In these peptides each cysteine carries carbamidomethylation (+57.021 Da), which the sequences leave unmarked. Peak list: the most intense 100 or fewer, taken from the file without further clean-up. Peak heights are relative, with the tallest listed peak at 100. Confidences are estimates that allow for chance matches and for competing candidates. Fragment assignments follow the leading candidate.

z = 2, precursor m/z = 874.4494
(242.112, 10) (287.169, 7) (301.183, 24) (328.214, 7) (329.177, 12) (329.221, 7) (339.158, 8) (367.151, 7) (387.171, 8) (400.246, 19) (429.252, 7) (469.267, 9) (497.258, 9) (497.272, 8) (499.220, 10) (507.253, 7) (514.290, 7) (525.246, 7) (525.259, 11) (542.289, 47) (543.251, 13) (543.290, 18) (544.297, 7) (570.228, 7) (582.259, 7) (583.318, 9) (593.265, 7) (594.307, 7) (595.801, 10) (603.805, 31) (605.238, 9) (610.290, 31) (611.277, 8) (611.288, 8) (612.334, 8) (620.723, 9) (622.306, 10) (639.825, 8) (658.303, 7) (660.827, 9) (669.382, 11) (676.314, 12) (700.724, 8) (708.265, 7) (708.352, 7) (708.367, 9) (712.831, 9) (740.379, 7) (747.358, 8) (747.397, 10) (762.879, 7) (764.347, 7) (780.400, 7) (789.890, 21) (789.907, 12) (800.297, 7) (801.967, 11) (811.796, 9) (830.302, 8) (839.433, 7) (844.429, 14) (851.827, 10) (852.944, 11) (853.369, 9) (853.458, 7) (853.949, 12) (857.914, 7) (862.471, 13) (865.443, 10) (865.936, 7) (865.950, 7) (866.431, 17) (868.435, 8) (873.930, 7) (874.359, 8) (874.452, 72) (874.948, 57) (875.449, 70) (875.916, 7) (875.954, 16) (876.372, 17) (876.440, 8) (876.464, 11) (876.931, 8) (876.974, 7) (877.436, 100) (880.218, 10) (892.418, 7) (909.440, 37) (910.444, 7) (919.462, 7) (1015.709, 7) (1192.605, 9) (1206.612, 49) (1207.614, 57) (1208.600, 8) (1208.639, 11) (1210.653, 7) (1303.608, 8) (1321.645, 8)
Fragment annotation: int(SIQ) at 329.18 | a6+ at 514.29 | b6-NH3+ at 525.26 | b6+ at 542.29 | b6+ iso1 at 543.29 | b6+ iso2 at 544.30 | y5-NH3+ at 593.27 | y10++ at 603.81 | y5+ at 610.29 | y5+ iso1 at 611.29 | b7-NH3+ at 622.31 | b13-H2O++ at 639.83 | y11++ at 660.83 | b8-H2O+ at 708.37 | y6-NH3+ at 764.35 | y14-H2O++ at 780.40 | parent-H2O++ at 865.44 | parent-H2O++ iso1 at 865.95 | parent++ at 874.45 | parent++ iso1 at 874.95 | parent++ iso2 at 875.45 | parent++ iso3 at 875.95 | y7-NH3+ at 892.42 | y7+ at 909.44 | y7+ iso1 at 910.44 | b12-NH3+ at 1192.61 | y10+ at 1206.61 | y10+ iso1 at 1207.61 | y11-NH3+ at 1303.61
Leading candidate: VASGLNPSIQK(+43.01)ASNYR
Match probability: 40%
Next best: something unlisted, probability 60%
Neutral mass: 1746.884 Da

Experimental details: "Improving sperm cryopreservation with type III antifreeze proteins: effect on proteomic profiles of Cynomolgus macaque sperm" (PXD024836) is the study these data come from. Recorded for this sample: organism: Macaca fascicularis; material: sperm. Proteolysis: trypsin. The mass spectrometer used for acquisition was timsTOF Pro.